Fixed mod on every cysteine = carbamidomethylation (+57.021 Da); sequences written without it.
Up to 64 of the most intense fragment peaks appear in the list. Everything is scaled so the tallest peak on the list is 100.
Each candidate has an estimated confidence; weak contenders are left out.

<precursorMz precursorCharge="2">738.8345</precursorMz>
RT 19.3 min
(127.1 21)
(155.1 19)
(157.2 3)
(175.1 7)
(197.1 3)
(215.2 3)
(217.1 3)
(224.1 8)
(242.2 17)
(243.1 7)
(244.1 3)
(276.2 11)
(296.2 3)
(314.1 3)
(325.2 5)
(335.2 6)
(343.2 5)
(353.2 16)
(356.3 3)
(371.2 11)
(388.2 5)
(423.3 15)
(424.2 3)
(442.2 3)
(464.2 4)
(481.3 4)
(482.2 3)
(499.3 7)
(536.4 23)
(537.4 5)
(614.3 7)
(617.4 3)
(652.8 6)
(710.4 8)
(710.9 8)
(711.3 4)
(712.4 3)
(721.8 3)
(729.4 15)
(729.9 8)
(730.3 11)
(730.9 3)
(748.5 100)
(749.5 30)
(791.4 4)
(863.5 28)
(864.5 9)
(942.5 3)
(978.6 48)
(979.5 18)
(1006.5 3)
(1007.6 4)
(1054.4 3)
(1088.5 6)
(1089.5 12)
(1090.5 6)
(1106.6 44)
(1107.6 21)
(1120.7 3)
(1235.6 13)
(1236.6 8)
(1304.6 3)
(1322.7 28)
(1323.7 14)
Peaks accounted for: {"y_1": 175.1, "y_2": 276.2, "y_3": 423.3, "y_4": 536.4, "y_6": 748.5, "y_7": 863.5, "y_8": 978.6, "y_9": 1106.6, "y_10": 1235.6, "y_11": 1322.7, "y_12 2+": 710.4, "b_2": 155.1, "b_3": 242.2, "b_4": 371.2, "b_5": 499.3, "b_6": 614.3, "b_7": 729.4, "b_10": 1054.4, "y_1-H2O": 157.2, "y_9-H2O": 1088.5, "y_9-NH3": 1089.5, "y_11-H2O": 1304.6, "b_3-H2O": 224.1, "b_4-H2O": 353.2, "b_5-H2O": 481.3, "a_2": 127.1, "a_4": 343.2, "precursor-H2O 2+": 729.9, "y_3 13C": 424.2, "y_4 13C": 537.4, "y_6 13C": 749.5, "y_7 13C": 864.5, "y_8 13C": 979.5, "y_9-NH3 13C": 1090.5, "y_9 13C": 1107.6, "y_10 13C": 1236.6, "y_11 13C": 1323.7}
Rank 1: GPSEQDDPDLFTR (prob. 0.99)
Modifications: none
Monoisotopic mass: 1475.6529 Da
Error: +1.1 ppm
Explained intensity: 84%
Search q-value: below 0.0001
Protein: Vinylacetyl-CoA Delta-isomerase (Nmar_0207, A9A1Y2)
Position in protein: 163-175
Species: Nitrosopumilus maritimus
Measured neutral mass: 1475.654 Da
Order taken from the database: P8-D9

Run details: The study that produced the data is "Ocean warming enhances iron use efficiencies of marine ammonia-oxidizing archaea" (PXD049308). Organism of origin: Nitrosopumilus maritimus SCM1. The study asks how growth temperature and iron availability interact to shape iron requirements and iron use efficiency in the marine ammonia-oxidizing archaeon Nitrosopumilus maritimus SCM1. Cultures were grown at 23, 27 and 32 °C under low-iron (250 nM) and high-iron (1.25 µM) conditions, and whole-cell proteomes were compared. The protease used was trypsin. Acquisition was done on Orbitrap Fusion. Low-resolution MS/MS; allow 0.5 m/z on fragment masses.